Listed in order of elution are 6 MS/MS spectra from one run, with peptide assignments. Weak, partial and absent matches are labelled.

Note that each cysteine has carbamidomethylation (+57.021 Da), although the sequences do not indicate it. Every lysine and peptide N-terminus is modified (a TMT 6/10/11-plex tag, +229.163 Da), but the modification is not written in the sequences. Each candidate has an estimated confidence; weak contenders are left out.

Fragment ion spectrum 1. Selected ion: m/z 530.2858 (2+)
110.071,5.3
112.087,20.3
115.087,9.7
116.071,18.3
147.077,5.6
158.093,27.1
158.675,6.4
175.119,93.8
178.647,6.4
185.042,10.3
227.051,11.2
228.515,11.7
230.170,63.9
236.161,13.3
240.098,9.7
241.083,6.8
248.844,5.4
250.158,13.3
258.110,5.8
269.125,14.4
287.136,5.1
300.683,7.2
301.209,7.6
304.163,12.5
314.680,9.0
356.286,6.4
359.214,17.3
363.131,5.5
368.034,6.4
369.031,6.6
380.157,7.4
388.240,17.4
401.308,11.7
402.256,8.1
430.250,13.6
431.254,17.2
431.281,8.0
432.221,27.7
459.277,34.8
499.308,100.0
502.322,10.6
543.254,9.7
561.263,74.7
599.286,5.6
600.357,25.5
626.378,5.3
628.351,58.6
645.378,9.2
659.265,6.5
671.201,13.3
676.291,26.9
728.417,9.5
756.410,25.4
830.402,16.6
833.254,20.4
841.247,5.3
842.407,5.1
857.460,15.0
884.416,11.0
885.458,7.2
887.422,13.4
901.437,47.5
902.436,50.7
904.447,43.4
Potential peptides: {"SDVPQER": "55%"}
Fragment ions: 175.119: y1+, 304.163: y2+, 628.351: b4+, 756.410: b5+, 885.458: b6+, 158.093: y1-NH3+, 287.136: y2-NH3+, 600.357: a4+, 728.417: a5+, 857.460: a6+, 112.087: imm. R-NH3, 230.170: cleaved tag

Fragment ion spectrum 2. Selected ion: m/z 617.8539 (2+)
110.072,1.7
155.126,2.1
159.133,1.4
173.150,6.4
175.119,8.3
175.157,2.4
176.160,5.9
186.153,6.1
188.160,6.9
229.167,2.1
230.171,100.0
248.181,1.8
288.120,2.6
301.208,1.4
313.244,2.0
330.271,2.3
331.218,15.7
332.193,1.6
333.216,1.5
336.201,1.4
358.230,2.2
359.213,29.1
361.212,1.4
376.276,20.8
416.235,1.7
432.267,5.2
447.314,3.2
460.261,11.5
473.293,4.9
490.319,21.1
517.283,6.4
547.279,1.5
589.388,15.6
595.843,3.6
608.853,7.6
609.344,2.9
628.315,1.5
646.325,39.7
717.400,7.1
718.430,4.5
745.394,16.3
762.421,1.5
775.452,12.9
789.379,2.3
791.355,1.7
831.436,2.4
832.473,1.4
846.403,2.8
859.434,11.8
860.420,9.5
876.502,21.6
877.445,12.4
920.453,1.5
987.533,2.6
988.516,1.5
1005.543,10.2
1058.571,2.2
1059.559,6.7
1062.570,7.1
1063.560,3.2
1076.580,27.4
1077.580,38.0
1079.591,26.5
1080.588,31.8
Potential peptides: {"ETGEVNK": "95%"}
Explained intensity: 58%
Bond coverage: 6 of 6
Taxon: Saccharomyces cerevisiae
Fragment ions: 376.276: y1+, 490.319: y2+, 589.388: y3+, 718.430: y4+, 775.452: y5+, 876.502: y6+, 359.213: b1+, 460.261: b2+, 517.283: b3+, 646.325: b4+, 745.394: b5+, 859.434: b6+, 473.293: y2-NH3+, 628.315: b4-H2O+, 331.218: a1+, 432.267: a2+, 717.400: a5+, 608.853: precursor-H2O++, 609.344: precursor-NH3++, 288.120: internal TGE, 230.171: cleaved tag

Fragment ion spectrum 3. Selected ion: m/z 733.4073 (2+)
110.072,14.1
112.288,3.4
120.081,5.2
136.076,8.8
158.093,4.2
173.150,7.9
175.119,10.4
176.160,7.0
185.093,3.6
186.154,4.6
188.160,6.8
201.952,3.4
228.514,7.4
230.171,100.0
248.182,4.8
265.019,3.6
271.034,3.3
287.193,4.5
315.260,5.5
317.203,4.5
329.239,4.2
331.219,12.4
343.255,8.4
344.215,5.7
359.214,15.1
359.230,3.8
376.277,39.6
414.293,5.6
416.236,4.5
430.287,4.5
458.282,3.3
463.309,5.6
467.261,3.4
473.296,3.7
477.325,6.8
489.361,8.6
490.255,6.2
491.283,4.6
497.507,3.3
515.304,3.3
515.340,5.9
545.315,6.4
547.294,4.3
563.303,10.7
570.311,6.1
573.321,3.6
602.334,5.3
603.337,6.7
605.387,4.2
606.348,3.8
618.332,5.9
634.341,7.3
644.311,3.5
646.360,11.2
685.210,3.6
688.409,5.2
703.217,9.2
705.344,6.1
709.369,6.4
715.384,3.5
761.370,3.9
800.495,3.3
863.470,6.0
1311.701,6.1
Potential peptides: not identified

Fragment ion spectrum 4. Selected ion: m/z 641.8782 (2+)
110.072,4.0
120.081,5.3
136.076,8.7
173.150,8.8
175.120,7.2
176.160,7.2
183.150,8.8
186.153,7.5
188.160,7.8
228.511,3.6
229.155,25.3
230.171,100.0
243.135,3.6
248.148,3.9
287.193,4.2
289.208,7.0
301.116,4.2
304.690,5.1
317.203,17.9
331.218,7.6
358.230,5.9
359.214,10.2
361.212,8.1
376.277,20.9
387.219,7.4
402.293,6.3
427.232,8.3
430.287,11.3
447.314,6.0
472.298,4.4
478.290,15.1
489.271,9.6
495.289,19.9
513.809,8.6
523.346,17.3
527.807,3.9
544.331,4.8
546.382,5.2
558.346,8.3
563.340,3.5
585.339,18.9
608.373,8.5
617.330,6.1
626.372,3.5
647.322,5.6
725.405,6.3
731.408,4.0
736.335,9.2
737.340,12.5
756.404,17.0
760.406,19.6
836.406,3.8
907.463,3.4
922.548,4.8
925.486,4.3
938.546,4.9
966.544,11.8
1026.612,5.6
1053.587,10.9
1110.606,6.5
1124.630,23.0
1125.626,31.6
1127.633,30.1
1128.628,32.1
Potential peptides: {"SLQSDFK": "70%"}
Fragment ions: 376.277: y1+, 523.346: y2+, 725.405: y4+, 427.232: y5++, 966.544: y6+, 317.203: b1+, 430.287: b2+, 558.346: b3+, 760.406: b5+, 289.208: a1+, 402.293: a2+, 120.081: imm. F, 230.171: cleaved tag

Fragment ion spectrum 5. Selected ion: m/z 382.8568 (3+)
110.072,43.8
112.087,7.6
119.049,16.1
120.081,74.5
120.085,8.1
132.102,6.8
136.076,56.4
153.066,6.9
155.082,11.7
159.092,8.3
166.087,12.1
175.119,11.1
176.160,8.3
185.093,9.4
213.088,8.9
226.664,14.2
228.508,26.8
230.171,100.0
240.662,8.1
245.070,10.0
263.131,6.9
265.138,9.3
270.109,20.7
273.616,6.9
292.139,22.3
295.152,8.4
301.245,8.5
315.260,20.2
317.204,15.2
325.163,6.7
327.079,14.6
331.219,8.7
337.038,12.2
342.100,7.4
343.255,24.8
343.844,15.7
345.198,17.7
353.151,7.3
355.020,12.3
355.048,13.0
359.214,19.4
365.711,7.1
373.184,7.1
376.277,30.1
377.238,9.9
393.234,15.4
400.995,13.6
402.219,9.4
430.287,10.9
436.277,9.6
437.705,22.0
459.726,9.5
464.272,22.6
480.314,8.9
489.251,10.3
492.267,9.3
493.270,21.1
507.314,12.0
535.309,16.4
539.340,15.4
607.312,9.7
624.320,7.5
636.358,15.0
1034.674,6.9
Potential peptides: no peptide assigned

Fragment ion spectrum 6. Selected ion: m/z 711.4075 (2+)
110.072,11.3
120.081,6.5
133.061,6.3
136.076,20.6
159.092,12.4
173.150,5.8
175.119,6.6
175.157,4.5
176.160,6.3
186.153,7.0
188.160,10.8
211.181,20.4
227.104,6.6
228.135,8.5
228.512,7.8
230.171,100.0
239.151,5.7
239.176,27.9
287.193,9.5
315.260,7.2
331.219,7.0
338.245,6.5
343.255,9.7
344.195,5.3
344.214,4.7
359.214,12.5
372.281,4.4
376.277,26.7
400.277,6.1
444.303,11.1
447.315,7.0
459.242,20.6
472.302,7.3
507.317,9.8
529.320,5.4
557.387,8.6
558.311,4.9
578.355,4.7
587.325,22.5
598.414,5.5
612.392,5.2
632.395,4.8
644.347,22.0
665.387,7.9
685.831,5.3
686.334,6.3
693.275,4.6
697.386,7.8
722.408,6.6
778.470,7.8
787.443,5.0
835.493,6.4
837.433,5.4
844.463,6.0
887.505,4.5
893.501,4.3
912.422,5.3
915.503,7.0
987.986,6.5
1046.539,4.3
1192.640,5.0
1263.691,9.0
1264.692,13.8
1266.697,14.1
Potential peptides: {"GIEDISAMK": "98%"}
Explained intensity: 35%
Bond coverage: 8 of 8
Taxon: Saccharomyces cerevisiae
Fragment ions: 376.277: y1+, 507.317: y2+, 578.355: y3+, 665.387: y4+, 778.470: y5+, 893.501: y6+, 287.193: b1+, 400.277: b2+, 529.320: b3+, 644.347: b4+, 844.463: b6+, 915.503: b7+, 1046.539: b8+, 372.281: a2+, 887.505: a7+, 230.171: cleaved tag

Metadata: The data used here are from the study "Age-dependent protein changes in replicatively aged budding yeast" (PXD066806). Derived from Saccharomyces cerevisiae. Nuclei isolated with a kit, bead-beaten in urea buffer, reduced, alkylated, methanol/chloroform precipitated, trypsin digested, C18 desalted, TMT labelled and pooled; nano C18 LC, 2 h gradient, Q Exactive HF-X, HCD MS2. The sample: strain: BY4743 (diploid); material: isolated nuclei. Enzyme used for proteolysis: trypsin.